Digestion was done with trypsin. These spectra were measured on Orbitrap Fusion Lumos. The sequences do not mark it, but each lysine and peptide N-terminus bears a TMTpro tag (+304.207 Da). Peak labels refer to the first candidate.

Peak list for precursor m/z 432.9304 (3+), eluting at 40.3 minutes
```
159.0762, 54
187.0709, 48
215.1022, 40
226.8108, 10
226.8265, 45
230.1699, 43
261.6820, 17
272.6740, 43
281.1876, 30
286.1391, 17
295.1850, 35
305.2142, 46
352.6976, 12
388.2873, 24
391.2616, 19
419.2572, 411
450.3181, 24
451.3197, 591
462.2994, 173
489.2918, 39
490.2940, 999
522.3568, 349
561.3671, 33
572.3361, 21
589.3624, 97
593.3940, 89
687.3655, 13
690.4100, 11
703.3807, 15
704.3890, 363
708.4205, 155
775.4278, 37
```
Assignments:
  451.3197 y1
  522.3568 y2
  261.6820 y2^2
  593.3940 y3
  708.4205 y4
  419.2572 b1
  490.2940 b2
  589.3624 b3
  704.3890 b4
  775.4278 b5
  690.4100 y4-H2O
  572.3361 b3-NH3
  687.3655 b4-NH3
  391.2616 a1
  462.2994 a2
  561.3671 a3
  159.0762 int. DA-CO
  187.0709 int. DA
  215.1022 int. VD
  286.1391 int. AVD
  305.2142 whole tag
Proposed peptide: NAVDAAK
Assignment confidence: 99%
Molecular formula: C44[13C]14H99N11[15N]4O17
Backbone bonds with an ion: 6 of 6
Observed mass: 1295.769 Da
Order not shown by the fragments: none